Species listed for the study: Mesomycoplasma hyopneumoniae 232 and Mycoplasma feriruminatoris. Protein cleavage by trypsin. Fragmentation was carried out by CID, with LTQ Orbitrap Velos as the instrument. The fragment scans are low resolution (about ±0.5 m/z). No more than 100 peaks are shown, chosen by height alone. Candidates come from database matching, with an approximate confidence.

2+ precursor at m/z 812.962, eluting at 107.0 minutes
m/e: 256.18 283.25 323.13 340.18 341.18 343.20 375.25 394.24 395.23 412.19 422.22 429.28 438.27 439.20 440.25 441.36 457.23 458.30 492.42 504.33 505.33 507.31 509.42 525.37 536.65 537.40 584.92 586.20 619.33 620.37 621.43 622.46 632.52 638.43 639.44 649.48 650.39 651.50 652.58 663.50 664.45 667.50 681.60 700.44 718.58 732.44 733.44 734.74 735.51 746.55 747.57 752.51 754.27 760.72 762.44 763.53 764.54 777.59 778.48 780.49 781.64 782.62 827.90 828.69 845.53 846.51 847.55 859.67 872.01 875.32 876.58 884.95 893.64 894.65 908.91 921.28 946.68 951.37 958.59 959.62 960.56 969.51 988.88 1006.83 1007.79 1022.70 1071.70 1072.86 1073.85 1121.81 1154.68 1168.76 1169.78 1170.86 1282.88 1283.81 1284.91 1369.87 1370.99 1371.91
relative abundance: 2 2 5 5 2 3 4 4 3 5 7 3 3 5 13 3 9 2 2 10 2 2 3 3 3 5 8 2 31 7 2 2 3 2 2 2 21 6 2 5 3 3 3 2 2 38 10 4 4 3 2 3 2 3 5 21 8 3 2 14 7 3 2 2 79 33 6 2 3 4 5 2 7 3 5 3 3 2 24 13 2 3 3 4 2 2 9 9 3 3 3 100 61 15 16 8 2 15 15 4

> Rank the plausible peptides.
VGVSNPLILLDEIDK, 0.99

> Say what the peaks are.
256.18 -> b3, 343.20 -> b4, 375.25 -> y3, 429.28 -> a5, 439.20 -> b5-H2O, 440.25 -> b5-NH3, 441.36 -> b5-NH3 M+1, 457.23 -> b5, 458.30 -> b5 M+1, 504.33 -> y4, 505.33 -> y4 M+1, 537.40 -> b6-NH3, 584.92 -> y10^2, 619.33 -> y5, 620.37 -> y5 M+1, 649.48 -> b7-H2O, 650.39 -> b7-NH3, 651.50 -> b7-NH3 M+1, 667.50 -> b7, 732.44 -> y6, 733.44 -> y6 M+1, 752.51 -> a8, 762.44 -> b8-H2O, 763.53 -> b8-NH3 or y14^2, 780.49 -> b8, 781.64 -> b8 M+1, 845.53 -> y7, 846.51 -> y7 M+1, 876.58 -> b9-NH3, 893.64 -> b9, 894.65 -> b9 M+1, 958.59 -> y8, 959.62 -> y8 M+1, 1006.83 -> b10, 1007.79 -> b10 M+1, 1071.70 -> y9, 1121.81 -> b11, 1168.76 -> y10, 1169.78 -> y10 M+1, 1282.88 -> y11, 1283.81 -> y11 M+1, 1369.87 -> y12, 1370.99 -> y12 M+1